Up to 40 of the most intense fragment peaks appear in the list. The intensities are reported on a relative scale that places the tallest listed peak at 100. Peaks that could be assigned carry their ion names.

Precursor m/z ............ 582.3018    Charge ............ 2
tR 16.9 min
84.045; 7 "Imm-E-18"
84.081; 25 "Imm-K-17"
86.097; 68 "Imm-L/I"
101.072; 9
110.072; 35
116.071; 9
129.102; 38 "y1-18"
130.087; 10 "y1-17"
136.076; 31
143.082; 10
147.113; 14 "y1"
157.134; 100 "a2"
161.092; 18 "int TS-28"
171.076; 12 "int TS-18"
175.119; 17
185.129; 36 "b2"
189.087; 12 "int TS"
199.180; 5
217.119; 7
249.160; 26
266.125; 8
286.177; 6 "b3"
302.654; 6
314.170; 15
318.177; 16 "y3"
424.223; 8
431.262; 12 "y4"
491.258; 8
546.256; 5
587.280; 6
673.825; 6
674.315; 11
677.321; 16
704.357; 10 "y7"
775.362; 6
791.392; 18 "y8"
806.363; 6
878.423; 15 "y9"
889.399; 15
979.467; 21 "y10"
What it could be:
* AITSSGSELGNK (0.99)
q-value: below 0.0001
Taxon: Echinococcus multilocularis
Observed mass: 1162.589 Da
Probable second peptide in the scan: YINTSGPEER, 2+, precursor 583.28. Ions: y1 175.119, y5 587.280, y6 674.315, y7 775.362, y8 889.399

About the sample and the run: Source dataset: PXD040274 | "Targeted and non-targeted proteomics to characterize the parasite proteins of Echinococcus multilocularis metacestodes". This one is from Echinococcus multilocularis. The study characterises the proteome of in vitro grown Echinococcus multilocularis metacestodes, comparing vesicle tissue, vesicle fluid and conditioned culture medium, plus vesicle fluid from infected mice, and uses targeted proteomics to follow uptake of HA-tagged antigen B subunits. Conditions of this sample: material: metacestode vesicle tissue; method: nanoLC C18, Q Exactive, data-dependent label-free. The proteins were cleaved with trypsin. Frag. method: HCD.